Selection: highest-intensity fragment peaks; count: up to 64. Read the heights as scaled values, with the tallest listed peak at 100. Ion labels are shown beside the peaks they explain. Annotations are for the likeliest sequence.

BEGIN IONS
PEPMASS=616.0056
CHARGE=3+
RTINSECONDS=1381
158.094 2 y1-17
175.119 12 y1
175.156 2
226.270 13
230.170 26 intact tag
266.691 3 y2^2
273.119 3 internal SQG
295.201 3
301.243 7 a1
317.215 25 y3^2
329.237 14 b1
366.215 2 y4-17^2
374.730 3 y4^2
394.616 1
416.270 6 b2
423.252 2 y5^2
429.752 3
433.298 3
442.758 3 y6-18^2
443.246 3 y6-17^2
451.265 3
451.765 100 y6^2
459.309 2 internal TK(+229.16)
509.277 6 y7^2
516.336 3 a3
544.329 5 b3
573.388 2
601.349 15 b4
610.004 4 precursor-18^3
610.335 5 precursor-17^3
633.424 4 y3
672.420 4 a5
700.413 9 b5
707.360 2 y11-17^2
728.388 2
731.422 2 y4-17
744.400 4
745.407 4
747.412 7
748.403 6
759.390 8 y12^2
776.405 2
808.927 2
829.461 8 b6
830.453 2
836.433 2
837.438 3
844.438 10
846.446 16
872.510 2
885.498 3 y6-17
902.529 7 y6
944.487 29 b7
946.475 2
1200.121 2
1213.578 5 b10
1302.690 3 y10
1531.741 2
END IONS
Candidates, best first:
#1 (+229.16)-VSQGVEDGPDTK(+229.16)R 99%
Mods: a TMT 6/10/11-plex tag on the N-terminus and a TMT 6/10/11-plex tag on K12; Molecular formula: C72[13C]8H134N20[15N]2O27; Theoretical neutral mass: 1844.9998 Da; Mass error: -2.6 ppm; Share of listed intensity explained: 77%; From protein: SUMO-activating enzyme subunit 1 (SAE1, Q9UBE0); Residues: 184-196; Precursor neutral mass: 1844.995 Da; Order not fixed by the main ion series: none

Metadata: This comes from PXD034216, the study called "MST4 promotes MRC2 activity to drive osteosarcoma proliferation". Source organism: Homo sapiens. The sample: strain: SaOS-2; material: osteosarcoma cells; tmt mix: MST4 overexpression and empty vector control, three replicates each. Proteolytic enzyme: trypsin. MS/MS on Orbitrap Fusion, fragmentation by HCD.